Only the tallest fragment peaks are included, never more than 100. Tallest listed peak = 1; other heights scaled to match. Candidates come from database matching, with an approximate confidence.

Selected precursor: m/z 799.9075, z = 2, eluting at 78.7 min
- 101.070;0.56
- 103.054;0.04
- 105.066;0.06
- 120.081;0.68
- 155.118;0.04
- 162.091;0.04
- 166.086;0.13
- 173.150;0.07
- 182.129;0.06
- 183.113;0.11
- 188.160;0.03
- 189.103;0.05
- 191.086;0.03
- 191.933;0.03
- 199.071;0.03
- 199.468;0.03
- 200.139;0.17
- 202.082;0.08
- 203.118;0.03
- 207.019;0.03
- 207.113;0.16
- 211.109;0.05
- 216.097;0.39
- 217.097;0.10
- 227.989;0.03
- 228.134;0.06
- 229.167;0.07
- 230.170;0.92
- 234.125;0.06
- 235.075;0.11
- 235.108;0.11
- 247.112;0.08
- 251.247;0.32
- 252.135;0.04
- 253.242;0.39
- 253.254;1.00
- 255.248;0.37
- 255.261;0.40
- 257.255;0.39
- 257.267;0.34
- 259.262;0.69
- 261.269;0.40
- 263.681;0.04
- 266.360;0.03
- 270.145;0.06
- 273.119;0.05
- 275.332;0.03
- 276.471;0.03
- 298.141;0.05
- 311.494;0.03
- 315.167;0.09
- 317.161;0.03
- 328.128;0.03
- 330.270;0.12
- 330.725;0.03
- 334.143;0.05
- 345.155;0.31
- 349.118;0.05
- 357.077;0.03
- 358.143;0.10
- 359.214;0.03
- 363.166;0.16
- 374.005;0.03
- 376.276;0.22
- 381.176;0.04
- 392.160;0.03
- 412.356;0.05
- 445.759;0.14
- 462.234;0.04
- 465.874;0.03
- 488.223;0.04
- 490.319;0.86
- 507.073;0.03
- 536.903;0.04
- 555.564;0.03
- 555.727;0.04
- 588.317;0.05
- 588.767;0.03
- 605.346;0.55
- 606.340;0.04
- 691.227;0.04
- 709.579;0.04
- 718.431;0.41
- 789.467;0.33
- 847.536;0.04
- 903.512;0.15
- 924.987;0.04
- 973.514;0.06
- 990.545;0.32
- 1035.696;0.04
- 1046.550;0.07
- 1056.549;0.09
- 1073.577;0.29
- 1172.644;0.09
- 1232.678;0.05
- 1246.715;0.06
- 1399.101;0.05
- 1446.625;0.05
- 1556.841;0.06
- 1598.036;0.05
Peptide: FSQVM[Oxidation]SNALDNK[TMT6plex]
Estimated probability: 99%
Chemical formula: C65[13C]4H112N17[15N]O23S
Source protein: Small ribosomal subunit protein uS13 (MGAL_10B015393, A0A8B6G0N3)
Protein positions: 95-106
Species: Mytilus galloprovincialis
Precursor neutral mass: 1597.800 Da
Residues the ladder does not order: F1-S2
What each peak is: Q immonium at 101.07, F immonium at 120.08, a2 at 207.11, b2-H2O at 217.10, tag ion at 230.17, b2 at 235.11, int(SNA) at 273.12, int(SQV) at 315.17, int(VM[Oxidation]S) at 334.14, b3-H2O at 345.16, int(M[Oxidation]SN) at 349.12, b3 at 363.17, y1 at 376.28, b4 at 462.23, y2 at 490.32, y3-NH3 at 588.32, y3 at 605.35, y4 at 718.43, y5 at 789.47, y6 at 903.51, y7-NH3 at 973.51, y7 at 990.55, y8-CH4SO at 1073.58, y9-CH4SO at 1172.64

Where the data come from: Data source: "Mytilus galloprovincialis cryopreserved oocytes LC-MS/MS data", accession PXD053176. Origin (species): Mytilus galloprovincialis. Conditions of this sample: material: oocytes; multiplexed conditions: seawater control, DMSO 1.5 M, ethylene glycol 1.5 M, each cryoprotectant with flash freezing or monitored slow freezing; fraction: 4. Enzyme used for proteolysis: trypsin. Source instrument: LTQ Orbitrap Elite.